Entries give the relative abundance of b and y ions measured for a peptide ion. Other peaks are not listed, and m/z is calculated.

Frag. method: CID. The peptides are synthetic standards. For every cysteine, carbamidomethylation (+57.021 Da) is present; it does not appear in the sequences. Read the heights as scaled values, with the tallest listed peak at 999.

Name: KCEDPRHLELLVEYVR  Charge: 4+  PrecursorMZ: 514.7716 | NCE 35
145.070 1 b2^2
175.119 51 y1
219.129 4 y3^2
262.790 4 b6^3
267.105 1 b4^2
274.187 47 y2
283.650 21 y4^2
289.133 7 b2
308.477 5 b7^3
315.631 8 b5^2
333.184 163 y5^2
346.171 7 b8^3
389.727 63 y6^2
393.682 5 b6^2
418.175 10 b3
426.880 116 b10^3
437.251 295 y3
446.269 78 y7^2
462.211 28 b7^2
476.277 17 y11^3
497.598 310 b12^3
508.628 194 y12^3
518.753 2 b8^2
533.202 999 b4
540.612 173 b13^3
546.970 15 y13^3
566.293 617 y4
567.332 233 y9^2
583.275 75 b9^2
594.966 33 b14^3
627.989 8 b15^3
630.255 33 b5
635.861 11 y10^2
639.817 361 b10^2
643.328 31 y15^3
665.362 503 y5
696.359 520 b11^2
713.912 8 y11^2
745.893 164 b12^2
762.438 2 y12^2
778.446 68 y6
786.356 11 b6
810.414 29 b13^2
819.952 2 y13^2
884.473 1 y14^2
891.530 29 y7
923.415 1 b7
941.480 1 b15^2
1020.572 2 y8
1036.499 1 b8
1133.656 1 y9

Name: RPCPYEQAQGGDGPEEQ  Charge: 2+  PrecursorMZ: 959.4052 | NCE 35
276.119 3 y2
414.192 79 b3
502.214 91 y4
511.245 1 b4
559.236 245 y5
565.756 4 b9^2
674.263 133 y6
674.308 133 b5
680.291 14 b12^2
708.802 1 b13^2
731.284 99 y7
757.328 18 b14^2
788.306 412 y8
803.350 182 b6
821.849 223 b15^2
886.371 999 b16^2
916.364 150 y9
931.409 174 b7
987.401 115 y10
1002.446 205 b8
1115.460 76 y11
1130.505 635 b9
1187.526 144 b10
1244.503 139 y12
1244.548 139 b11
1359.575 445 b12
1407.566 1 y13
1416.596 145 b13
1504.619 37 y14
1642.691 70 b15
1664.649 99 y15
1761.702 7 y16
1771.734 40 b16

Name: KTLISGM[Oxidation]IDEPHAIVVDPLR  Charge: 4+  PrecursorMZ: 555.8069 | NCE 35
172.121 1 b3^2
175.119 20 y1
193.132 62 y3^2
230.150 16 b2
250.645 99 y4^2
272.179 6 b5^2
288.203 30 y2
300.179 83 y5^2
300.689 83 b6^2
340.538 10 y9^3
343.234 51 b3
349.713 14 y6^2
374.207 302 b7^2
385.256 487 y3
406.255 31 y7^2
430.749 181 b8^2
446.896 3 b12^3
454.245 65 y12^3
456.318 230 b4
470.575 47 b13^3
488.263 179 b9^2
491.940 296 y13^3
500.283 424 y4
508.269 143 b14^3
510.303 78 y9^2
540.952 463 y14^3
541.292 463 b15^3
543.350 165 b5
559.959 15 y15^3
574.315 78 b16^3
588.970 608 y16^3
599.351 234 y5
600.372 268 b6
601.310 57 b11^2
612.657 90 b17^3
623.351 149 y11^2
626.664 134 y17^3
645.008 22 b18^3
664.359 67 y18^3
680.865 904 y12^2
682.703 52 b19^3
698.420 143 y6
705.358 80 b13^2
737.407 999 y13^2
747.407 315 b7
761.900 232 b14^2
810.924 16 y14^2
811.435 992 b15^2
811.504 992 y7
839.435 24 y15^2
860.491 95 b8
860.969 95 b16^2
882.541 51 y8
882.951 51 y16^2
918.482 86 b17^2
939.493 6 y17^2
975.518 10 b9
1019.600 2 y9
1023.551 1 b19^2
1104.561 4 b10
1338.672 1 b12

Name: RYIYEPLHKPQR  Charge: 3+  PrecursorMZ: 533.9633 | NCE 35
175.119 72 y1
217.132 3 b3^2
264.666 24 y4^2
303.178 25 y2
320.172 16 b2
333.196 537 y5^2
363.184 33 b5^2
389.738 40 y6^2
400.230 962 y3
411.711 59 b6^2
433.256 88 b3
438.264 728 y7^2
468.253 33 b7^2
502.785 96 y8^2
528.325 725 y4
536.782 52 b8^2
584.317 31 y9^2
596.319 125 b4
600.830 624 b9^2
640.859 22 y10^2
649.356 23 b10^2
665.384 434 y5
713.385 88 b11^2
722.391 136 y11^2
725.362 999 b5
778.468 48 y6
822.414 22 b6
875.521 65 y7
935.499 535 b7
1004.564 8 y8
1072.557 68 b8
1167.627 4 y9
1200.652 5 b9
1280.711 1 y10

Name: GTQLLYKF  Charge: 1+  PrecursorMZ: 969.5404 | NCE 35
287.135 57 b3
294.181 48 y2
400.219 234 b4
457.245 273 y3
513.303 623 b5
570.329 180 y4
676.366 999 b6
683.413 173 y5
804.461 466 b7
811.471 52 y6
912.519 8 y7

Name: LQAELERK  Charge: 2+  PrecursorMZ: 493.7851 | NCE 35
147.113 7 y1
242.150 247 b2
273.174 4 y4^2
303.214 163 y2
313.187 77 b3
337.695 4 y5^2
373.214 64 y6^2
420.732 18 b7^2
432.257 70 y3
437.243 183 y7^2
442.230 68 b4
545.341 158 y4
555.314 11 b5
674.383 187 y5
684.356 64 b6
745.420 999 y6
840.457 54 b7
873.479 19 y7

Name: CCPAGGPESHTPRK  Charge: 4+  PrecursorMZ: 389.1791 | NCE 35
147.113 60 y1
213.463 6 y5^3
242.473 35 y6^3
285.487 11 y7^3
303.214 25 y2
317.838 526 y8^3
319.690 17 y5^2
336.846 281 y9^3
355.853 341 y10^3
363.206 81 y6^2
400.267 18 y3
411.883 28 y12^3
418.121 372 b3
427.728 73 y7^2
465.226 6 y13^3
476.254 999 y8^2
489.158 327 b4
504.765 179 y9^2
533.275 724 y10^2
546.180 417 b5
577.721 21 b11^2
603.201 220 b6
697.336 8 y13^2

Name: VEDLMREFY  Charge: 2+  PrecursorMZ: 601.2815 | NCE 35
182.081 201 y1
229.118 290 b2
329.150 381 y2
344.145 303 b3
372.689 24 b6^2
373.171 24 y5^2
437.210 71 b7^2
457.229 178 b4
458.192 67 y3
487.226 98 y7^2
510.745 687 b8^2
551.747 73 y8^2
588.270 176 b5
614.293 475 y4
744.371 208 b6
745.334 625 y5
858.418 203 y6
873.413 666 b7
973.445 999 y7
1020.482 942 b8
1102.487 53 y8

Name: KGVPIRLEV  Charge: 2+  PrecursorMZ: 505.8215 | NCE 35
186.124 25 b2
247.129 7 y2
248.168 1 b5^2
285.192 180 b3
315.203 12 y5^2
326.219 12 b6^2
360.213 35 y3
363.729 53 y6^2
382.245 21 b4
382.761 21 b7^2
413.263 31 y7^2
447.282 310 b8^2
495.329 20 b5
516.314 29 y4
629.398 24 y5
651.430 14 b6
726.451 999 y6
764.514 35 b7
825.519 72 y7
882.541 426 y8
893.557 42 b8

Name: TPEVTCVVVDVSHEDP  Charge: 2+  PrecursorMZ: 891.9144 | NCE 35
328.150 6 b3
427.219 10 b4
449.201 16 y8^2
497.199 31 y4
528.266 31 b5
584.231 59 y5
628.285 17 y11^2
683.299 108 y6
688.297 30 b6
712.348 30 b13^2
728.343 23 y13^2
776.869 112 b14^2
787.365 59 b7
798.326 142 y7
834.383 999 b15^2
841.391 61 y15^2
897.395 7 y8
985.502 53 b9
996.463 51 y9
1095.532 67 y10
1100.529 67 b10
1199.598 57 b11
1255.562 20 y11
1286.630 42 b12
1356.610 76 y12
1423.689 19 b13
1455.678 18 y13
1552.731 9 b14
1584.721 4 y14
1667.758 41 b15

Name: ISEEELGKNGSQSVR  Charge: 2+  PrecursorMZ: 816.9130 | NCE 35
274.187 13 y2
330.166 18 b3
361.219 67 y3
374.191 9 y7^2
438.238 11 y8^2
459.209 41 b4
466.749 13 y9^2
489.278 61 y4
523.291 72 y10^2
529.262 43 b10^2
576.310 95 y5
587.812 96 y11^2
588.251 190 b5
633.331 384 y6
652.334 335 y12^2
680.323 11 b13^2
701.335 177 b6
716.855 246 y13^2
747.374 867 y7
758.357 76 b7
760.371 430 y14^2
875.469 260 y8
886.452 66 b8
932.491 999 y9
1000.495 101 b9
1045.575 470 y10
1057.516 29 b10
1144.548 18 b11
1174.617 160 y11
1272.607 30 b12
1303.660 52 y12
1359.639 7 b13
1432.703 19 y13
1458.707 46 b14

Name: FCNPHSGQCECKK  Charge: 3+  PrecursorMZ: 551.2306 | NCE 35
275.208 54 y2
308.106 313 b2
422.149 95 b3
455.199 314 y7^2
464.690 88 b8^2
498.716 299 y8^2
519.202 132 b4
567.245 603 y9^2
615.771 503 y10^2
656.261 116 b5
672.793 999 y11^2
724.312 59 y5
752.808 396 y12^2
753.290 396 b12^2
909.392 26 y7
996.424 48 y8

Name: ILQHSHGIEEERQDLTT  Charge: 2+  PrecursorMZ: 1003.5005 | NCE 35
334.197 3 y3
355.234 12 b3
443.748 1 b8^2
449.224 7 y4
492.293 63 b4
496.238 3 y8^2
508.270 1 b9^2
577.283 7 y5
579.325 99 b5
617.302 1 y10^2
637.312 2 b11^2
645.812 7 y11^2
714.342 56 y12^2
715.363 122 b12^2
716.384 178 b6
733.384 149 y6
757.858 56 y13^2
773.405 75 b7
779.392 77 b13^2
826.387 265 y14^2
836.906 999 b14^2
862.427 232 y7
886.489 156 b8
890.416 48 y15^2
893.448 523 b15^2
943.971 390 b16^2
946.958 115 y16^2
991.469 58 y8
1015.532 96 b9
1120.512 190 y9
1144.575 198 b10
1233.596 93 y10
1273.617 153 b11
1290.617 475 y11
1427.676 354 y12
1429.718 39 b12
1514.708 302 y13
1557.777 5 b13
1651.767 72 y14
1672.804 4 b14
1779.826 6 y15
1785.888 2 b15

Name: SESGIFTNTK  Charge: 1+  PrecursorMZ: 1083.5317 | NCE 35
304.114 1 b3
361.135 14 b4
362.203 143 y3
463.251 418 y4
474.219 71 b5
610.320 688 y5
621.288 63 b6
722.336 81 b7
723.404 93 y6
780.425 243 y7
836.378 51 b8
867.457 999 y8
937.426 154 b9
996.500 38 y9